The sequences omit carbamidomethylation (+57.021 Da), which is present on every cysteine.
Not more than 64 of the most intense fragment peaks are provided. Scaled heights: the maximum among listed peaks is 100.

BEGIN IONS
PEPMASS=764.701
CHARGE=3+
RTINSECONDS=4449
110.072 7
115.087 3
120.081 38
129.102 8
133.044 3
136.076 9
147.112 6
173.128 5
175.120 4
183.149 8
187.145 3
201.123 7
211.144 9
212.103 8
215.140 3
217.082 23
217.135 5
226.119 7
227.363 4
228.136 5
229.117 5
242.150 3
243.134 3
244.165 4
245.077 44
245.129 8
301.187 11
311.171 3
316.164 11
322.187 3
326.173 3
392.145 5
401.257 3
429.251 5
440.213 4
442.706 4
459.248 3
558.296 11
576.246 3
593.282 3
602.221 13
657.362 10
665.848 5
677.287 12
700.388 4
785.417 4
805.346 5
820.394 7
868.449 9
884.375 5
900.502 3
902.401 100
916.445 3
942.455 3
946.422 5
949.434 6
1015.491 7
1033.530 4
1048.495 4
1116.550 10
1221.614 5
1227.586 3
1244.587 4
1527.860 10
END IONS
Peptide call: DEFPFALEVQTLPQTCDGPK
Confidence in the match: 99%
Runners-up: none found
Modifications: only the fixed ones
Explained intensity: 76%
Backbone bonds with an ion: 14 of 19
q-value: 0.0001
From protein: Alpha-2-macroglobulin (A2M, Q7SIH1)
Protein positions: 1374-1393
Taxon: Bos taurus
Observed mass: 2291.081 Da
Assignments:
ion	m/z
imm F	120.08
y(1)-H2O	129.10
imm C(cam)	133.04
y(1)	147.11
int. LP-CO	183.15
int. TL-CO	187.15
int. EV-CO	201.12
int. LP	211.14
int. TL	215.14
a(2)	217.08
int. FP-CO	217.14
int. PQ	226.12
int. VQ	228.14
int. EV	229.12
int. LE	243.13
y(2)	244.17
b(2)	245.08
int. FP	245.13
y(3)	301.19
int. PFA	316.16
b(3)	392.15
int. PFAL	429.25
y(8)-H2O(2+)	442.71
y(5)	576.25
int. PQTCD	602.22
int. PFALEV	657.36
y(6)	677.29
y(7)	805.35
b(7)	820.39
y(8)	902.40
y(17)-NH3(2+)	942.46
b(8)	949.43
y(9)	1015.49
b(9)	1048.50
y(10)	1116.55
y(11)-NH3	1227.59
y(11)	1244.59

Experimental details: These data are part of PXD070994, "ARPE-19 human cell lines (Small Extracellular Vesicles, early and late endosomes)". Sample organism: Homo sapiens. Sample details: strain: ARPE-19; material: small extracellular vesicles. Protease used: trypsin. Data were collected on Q Exactive HF.